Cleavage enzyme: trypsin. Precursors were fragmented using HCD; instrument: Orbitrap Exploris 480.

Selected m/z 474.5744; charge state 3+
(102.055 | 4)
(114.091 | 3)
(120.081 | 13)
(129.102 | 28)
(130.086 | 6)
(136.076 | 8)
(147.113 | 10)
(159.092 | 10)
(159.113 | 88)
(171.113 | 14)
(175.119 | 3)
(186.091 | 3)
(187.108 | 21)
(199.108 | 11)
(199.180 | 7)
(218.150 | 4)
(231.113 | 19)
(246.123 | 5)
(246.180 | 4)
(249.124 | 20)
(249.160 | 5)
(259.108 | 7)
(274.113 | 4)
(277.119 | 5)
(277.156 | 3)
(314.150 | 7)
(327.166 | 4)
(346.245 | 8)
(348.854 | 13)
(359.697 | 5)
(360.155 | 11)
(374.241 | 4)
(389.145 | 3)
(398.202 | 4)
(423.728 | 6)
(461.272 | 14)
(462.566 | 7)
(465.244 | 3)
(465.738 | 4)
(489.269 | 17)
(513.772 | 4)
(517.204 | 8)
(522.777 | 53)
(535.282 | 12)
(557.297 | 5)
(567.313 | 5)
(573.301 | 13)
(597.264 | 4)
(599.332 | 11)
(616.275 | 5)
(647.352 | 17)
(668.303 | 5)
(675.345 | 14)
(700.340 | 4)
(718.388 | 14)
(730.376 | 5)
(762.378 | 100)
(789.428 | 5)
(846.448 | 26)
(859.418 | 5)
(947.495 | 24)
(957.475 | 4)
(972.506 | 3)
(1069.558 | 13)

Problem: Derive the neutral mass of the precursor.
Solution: With 1.00728 as the proton mass, (m/z − 1.00728) × 3 = 1420.701 Da.

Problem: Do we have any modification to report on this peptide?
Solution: None to report.

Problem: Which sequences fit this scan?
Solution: EFTPTGAAWDKAK - 99%

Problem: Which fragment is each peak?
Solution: a1 = 102.055, imm(F) = 120.081, y1-H2O = 129.102, y1-NH3 = 130.086, y1 = 147.113, imm(W) = 159.092, y2 = 218.150, a2 = 249.124, b2-H2O = 259.108, b2 = 277.119, int(PTGA) = 327.166, y3 = 346.245, y10^3 = 348.854, y6^2 = 359.697, b3-H2O = 360.155, int(PTGAA) = 398.202, y8^2 = 423.728, y4 = 461.272, y9-H2O^2 = 465.244, y9-NH3^2 = 465.738, y10-H2O^2 = 513.772, y10^2 = 522.777, y11^2 = 573.301, y5 = 647.352, y6 = 718.388, y7 = 789.428, y8 = 846.448, y9 = 947.495
Probably co-isolated: LLKPLEYYKEK, charge 3, m/z 475.28; its peaks: y4 = 567.313, y5 = 730.376, y6 = 859.418, y7 = 972.506, y8 = 1069.558